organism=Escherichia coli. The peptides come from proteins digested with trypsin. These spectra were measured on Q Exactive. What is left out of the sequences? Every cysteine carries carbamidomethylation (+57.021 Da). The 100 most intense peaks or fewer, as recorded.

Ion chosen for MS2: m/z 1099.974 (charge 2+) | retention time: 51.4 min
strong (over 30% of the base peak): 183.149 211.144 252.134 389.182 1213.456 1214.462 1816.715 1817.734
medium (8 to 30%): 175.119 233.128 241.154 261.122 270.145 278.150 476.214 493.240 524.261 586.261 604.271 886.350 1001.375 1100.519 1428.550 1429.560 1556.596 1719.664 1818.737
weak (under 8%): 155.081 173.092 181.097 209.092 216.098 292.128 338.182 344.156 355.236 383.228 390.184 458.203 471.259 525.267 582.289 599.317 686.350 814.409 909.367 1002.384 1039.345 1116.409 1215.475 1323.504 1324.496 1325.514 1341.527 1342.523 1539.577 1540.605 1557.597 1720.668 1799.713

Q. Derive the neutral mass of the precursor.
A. 2197.933 Da. Working: subtract the proton mass 1.00728 from the m/z, then multiply by 2.

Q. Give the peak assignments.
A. 175.12 = y1 +R; 338.18 = y2 +Y; 524.26 = y3 +W; 886.35 = y6 +SCD; 1001.38 = y7 +D; 1116.41 = y8 +D; 1213.46 = y9 +P; 1341.53 = y10 +Q; 1428.55 = y11 +S; 1556.60 = y12 +Q; 1719.66 = y13 +Y; 1816.72 = y14 +P; 173.09 = b2 +AT; 270.15 = b3 +P; 383.23 = b4 +L; 1323.50 = y10-H2O; 1324.50 = y10-NH3; 1539.58 = y12-NH3; 1799.71 = y14-NH3; 155.08 = b2-H2O; 252.13 = b3-H2O; 355.24 = a4; 183.15 = internal PL-CO; 211.14 = internal PL; 216.10 = internal QS; 233.13 = internal PY-CO; 261.12 = internal PY; 292.13 = internal YQ; 344.16 = internal QSQ; 389.18 = internal PYQ; 471.26 = internal PLPY; 476.21 = internal PYQS; 599.32 = internal PLPYQ; 604.27 = internal PYQSQ; 686.35 = internal PLPYQS; 390.18 = internal PYQ iso1; 525.27 = y3 iso1; 1002.38 = y7 iso1; 1214.46 = y9 iso1; 1215.48 = y9 iso2; 1342.52 = y10 iso1; 1429.56 = y11 iso1; 1557.60 = y12 iso1; 1720.67 = y13 iso1; 1817.73 = y14 iso1; 1818.74 = y14 iso2

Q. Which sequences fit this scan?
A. ATPLPYQSQPDDSCDWYR (firm)

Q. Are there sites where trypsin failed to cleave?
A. Count: 0.

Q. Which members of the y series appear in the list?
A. y1, y2, y3, y6, y7, y8, y9, y10, y11, y12, y13 and y14.

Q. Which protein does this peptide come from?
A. Glucarate dehydratase (gudD, P0AES3), residues 159 to 176.

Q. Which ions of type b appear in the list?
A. b2, b3 and b4.